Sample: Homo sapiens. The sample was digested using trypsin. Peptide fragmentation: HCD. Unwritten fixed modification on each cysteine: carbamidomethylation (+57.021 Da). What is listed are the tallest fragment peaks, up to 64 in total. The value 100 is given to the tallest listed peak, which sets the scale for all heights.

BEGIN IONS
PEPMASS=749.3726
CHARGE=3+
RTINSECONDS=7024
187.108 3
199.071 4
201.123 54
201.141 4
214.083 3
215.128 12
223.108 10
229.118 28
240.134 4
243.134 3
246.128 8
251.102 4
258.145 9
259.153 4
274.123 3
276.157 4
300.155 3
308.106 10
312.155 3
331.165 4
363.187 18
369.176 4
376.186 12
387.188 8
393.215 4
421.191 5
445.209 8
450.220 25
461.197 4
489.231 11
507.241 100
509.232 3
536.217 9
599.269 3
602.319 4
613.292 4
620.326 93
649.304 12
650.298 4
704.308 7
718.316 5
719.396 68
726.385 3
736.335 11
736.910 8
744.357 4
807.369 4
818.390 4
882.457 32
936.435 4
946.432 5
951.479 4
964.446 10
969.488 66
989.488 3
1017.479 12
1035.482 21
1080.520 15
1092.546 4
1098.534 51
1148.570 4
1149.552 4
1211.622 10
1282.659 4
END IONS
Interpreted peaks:
* 276.157 = y2 +EK
* 363.187 = y3 +S
* 450.220 = y4 +S
* 507.241 = y5 +G
* 620.326 = y6 +L
* 719.396 = y7 +V
* 882.457 = y8 +Y
* 969.488 = y9 +S
* 1098.534 = y10 +E
* 1211.622 = y11 +I
* 1282.659 = y12 +A
* 229.118 = b2 +DL
* 376.186 = b3 +F
* 536.217 = b4 +C
* 649.304 = b5 +L
* 736.335 = b6 +S
* 964.446 = b8 +VE
* 1035.482 = b9 +A
* 1148.570 = b10 +I
* 258.145 = y2-H2O
* 489.231 = y5-H2O
* 602.319 = y6-H2O
* 951.479 = y9-H2O
* 1080.520 = y10-H2O
* 718.316 = b6-H2O
* 946.432 = b8-H2O
* 1017.479 = b9-H2O
* 201.123 = a2
* 187.108 = int SV
* 223.108 = int SY-CO
* 243.134 = int IE
* 246.128 = int CL-CO
* 251.102 = int SY
* 274.123 = int CL
* 300.155 = int VEA
* 308.106 = int FC
* 387.188 = int SVEA
* 421.191 = int LFC
Possible sequences:
* DLFCLSVEAIESYVLGSSEK [very high, 99%]
Organism: Homo sapiens | Order taken from the database: D1-L2, V7-E8, E19-K20